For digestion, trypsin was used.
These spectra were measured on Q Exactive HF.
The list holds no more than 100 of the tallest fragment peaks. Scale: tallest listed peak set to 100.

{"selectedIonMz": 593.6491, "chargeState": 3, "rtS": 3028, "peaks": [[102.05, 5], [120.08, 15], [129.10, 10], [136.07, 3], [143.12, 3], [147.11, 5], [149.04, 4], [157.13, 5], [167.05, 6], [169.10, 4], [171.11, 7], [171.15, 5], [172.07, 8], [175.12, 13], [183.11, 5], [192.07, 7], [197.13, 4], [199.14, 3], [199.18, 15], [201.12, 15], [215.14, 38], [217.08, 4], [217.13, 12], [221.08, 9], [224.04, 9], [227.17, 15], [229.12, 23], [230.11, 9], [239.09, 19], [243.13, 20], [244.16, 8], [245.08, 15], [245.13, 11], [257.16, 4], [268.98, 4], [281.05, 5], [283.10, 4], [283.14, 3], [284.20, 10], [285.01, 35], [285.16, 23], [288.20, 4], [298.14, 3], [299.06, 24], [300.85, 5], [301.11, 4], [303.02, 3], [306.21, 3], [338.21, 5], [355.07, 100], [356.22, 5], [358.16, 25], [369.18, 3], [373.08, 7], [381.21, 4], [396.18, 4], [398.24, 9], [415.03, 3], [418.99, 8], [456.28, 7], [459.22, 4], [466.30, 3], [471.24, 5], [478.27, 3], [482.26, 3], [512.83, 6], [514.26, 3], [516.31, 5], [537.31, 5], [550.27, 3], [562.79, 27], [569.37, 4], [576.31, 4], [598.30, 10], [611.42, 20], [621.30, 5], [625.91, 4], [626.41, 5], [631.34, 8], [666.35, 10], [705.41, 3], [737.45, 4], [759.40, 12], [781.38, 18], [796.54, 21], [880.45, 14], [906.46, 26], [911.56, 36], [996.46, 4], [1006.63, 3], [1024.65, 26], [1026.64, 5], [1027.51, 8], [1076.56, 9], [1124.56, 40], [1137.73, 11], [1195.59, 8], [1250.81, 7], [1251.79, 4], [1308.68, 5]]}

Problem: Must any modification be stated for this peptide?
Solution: Modifications to report: none.

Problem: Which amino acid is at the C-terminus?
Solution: Lysine (K)

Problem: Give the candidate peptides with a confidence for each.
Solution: IDEILAPFVDESFRK
Chance of being right: 99%
Next best: none

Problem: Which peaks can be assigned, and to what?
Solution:
m/z 102.05: imm. E
m/z 120.08: imm. F
m/z 129.10: y1-H2O
m/z 147.11: y1
m/z 201.12: a2
m/z 217.13: y3-NH3(2+)
m/z 229.12: b2
m/z 338.21: int(EIL-H2O)
m/z 356.22: int(EIL)
m/z 358.16: b3
m/z 459.22: int(PFVD)
m/z 471.24: b4
m/z 514.26: y8(2+)
m/z 537.31: y4
m/z 562.79: y9(2+)
m/z 598.30: y10(2+)
m/z 666.35: y5
m/z 781.38: y6
m/z 880.45: y7
m/z 1027.51: y8
m/z 1124.56: y9
m/z 1195.59: y10
m/z 1308.68: y11

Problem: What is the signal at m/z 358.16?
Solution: The ion at m/z 358.16 is b3, corresponding to the first 3 residues (IDE), charge 1+.

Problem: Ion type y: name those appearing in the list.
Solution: y1, y4, y5, y6, y7, y8, y9, y10 and y11.

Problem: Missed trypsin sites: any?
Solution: The count is 1, after R14.

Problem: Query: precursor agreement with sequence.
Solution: Theoretical m/z 593.6490; mass error +0.2 ppm.